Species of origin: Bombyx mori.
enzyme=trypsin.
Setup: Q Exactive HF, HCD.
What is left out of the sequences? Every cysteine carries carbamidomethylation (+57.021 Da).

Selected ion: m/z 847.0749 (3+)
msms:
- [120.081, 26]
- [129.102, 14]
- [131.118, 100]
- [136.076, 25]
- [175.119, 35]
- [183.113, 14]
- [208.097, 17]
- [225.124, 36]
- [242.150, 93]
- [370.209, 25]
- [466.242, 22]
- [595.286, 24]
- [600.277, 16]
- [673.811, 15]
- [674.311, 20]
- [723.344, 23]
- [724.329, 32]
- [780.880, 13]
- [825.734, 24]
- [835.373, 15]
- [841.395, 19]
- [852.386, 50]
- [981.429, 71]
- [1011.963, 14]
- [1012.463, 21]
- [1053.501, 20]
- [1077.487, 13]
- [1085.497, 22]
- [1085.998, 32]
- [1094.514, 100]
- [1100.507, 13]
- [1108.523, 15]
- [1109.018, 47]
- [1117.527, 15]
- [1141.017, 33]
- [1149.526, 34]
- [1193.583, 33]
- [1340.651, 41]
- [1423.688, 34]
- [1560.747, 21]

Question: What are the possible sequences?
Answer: LQQFFNHHM(ox)FVLEQEEYQR, probability 0.98

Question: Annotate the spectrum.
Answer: Imm-F 120.081, Imm-Y 136.076, y1 175.119, b2-NH3 225.124, b2 242.150, b3 370.209, y3 466.242, y4 595.286, b9^2 600.277, b10^2 673.811, b10^2 isotope 674.311, b11^2 723.344, y5 724.329, parent-CH4SO^3 825.734, parent-NH3^3 841.395, y6 852.386, y7 981.429, y15^2 1011.963, y15^2 isotope 1012.463, y16-CH4SO^2 1053.501, y8-NH3 1077.487, y16^2 1085.497, y16^2 isotope 1085.998, y8 1094.514, y17-CH4SO^2 1117.527, y17-NH3^2 1141.017, y17^2 1149.526, y9 1193.583, y10 1340.651, y11-CH4SO 1423.688, y12-CH4SO 1560.747

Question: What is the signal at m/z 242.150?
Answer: Ion: b2. m/z: 242.150. Corresponds to the first 2 residues (LQ), charge 1+.

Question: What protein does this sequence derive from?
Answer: Myosin heavy chain, muscle (A0A8R2LX85), residues 485 to 503 (other genes whose proteins hold it: 13).

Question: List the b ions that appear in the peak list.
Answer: b2, b3, b9, b10 and b11.

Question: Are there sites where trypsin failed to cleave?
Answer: It has none.